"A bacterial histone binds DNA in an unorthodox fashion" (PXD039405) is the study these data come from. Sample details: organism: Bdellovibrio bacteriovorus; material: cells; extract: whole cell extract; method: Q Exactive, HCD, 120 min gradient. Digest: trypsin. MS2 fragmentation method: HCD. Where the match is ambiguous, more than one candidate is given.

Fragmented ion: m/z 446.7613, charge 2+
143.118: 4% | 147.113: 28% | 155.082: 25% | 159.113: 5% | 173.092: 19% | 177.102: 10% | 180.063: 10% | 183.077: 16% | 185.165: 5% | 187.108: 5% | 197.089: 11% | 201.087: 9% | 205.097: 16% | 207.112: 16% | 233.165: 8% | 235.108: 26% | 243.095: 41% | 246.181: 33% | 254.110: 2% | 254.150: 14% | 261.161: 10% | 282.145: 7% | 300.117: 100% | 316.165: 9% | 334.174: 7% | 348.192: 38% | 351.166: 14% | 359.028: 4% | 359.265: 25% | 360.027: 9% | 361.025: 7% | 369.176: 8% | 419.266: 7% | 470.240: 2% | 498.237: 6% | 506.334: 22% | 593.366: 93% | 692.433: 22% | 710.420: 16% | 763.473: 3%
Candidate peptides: {"EAVSFLVK": "high"}
Theoretical neutral mass: 891.5066 Da | Measured neutral mass: 891.508 Da
Peak identities: y5 = 593.37 | internal-SFL = 348.19 | y2 = 246.18 | y1 = 147.11 | internal-SF = 235.11 | y3 = 359.27 | y4 = 506.33 | y6 = 692.43 | a2 = 173.09 | b2-H2O = 183.08 | internal-SF-CO = 207.11 | internal-FL = 261.16 | b2 = 201.09 | internal-VSF-H2O = 316.17 | b4-H2O = 369.18 | internal-FL-CO = 233.17 | b3-H2O = 282.15 | internal-VSF = 334.17 | internal-VS-CO = 159.11 | internal-VS = 187.11 | y7 = 763.47